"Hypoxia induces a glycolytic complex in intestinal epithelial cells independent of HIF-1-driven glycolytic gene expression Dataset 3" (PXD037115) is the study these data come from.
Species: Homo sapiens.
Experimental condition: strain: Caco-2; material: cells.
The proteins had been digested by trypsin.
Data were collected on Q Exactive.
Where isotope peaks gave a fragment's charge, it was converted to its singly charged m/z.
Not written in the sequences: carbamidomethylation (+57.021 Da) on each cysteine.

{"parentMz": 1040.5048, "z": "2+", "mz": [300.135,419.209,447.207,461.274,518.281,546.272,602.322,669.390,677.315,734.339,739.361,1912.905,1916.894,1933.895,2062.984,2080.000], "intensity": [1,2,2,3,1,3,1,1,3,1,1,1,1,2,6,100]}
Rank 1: APMFVMGVNHEKYDNSLK
Match probability: 0.90
Alternatives: none
Mods: none
Elemental formula: C92H142N24O27S2
Precursor mass error: +1.6 ppm
Explained intensity: 92%
Cleavages seen: 8 of 17
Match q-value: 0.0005
From protein: Glyceraldehyde-3-phosphate dehydrogenase (GAPDH, P04406)
Organism: Homo sapiens
Cleavage: one end was not made by the enzyme
Annotated peaks: [(300.135, "b3"), (419.209, "a4"), (447.207, "b4"), (461.274, "y4"), (518.281, "a5"), (546.272, "b5"), (677.315, "b6"), (734.339, "b7"), (739.361, "y6"), (1916.894, "b17-NH3"), (1933.895, "b17"), (2080.000, "precursor")]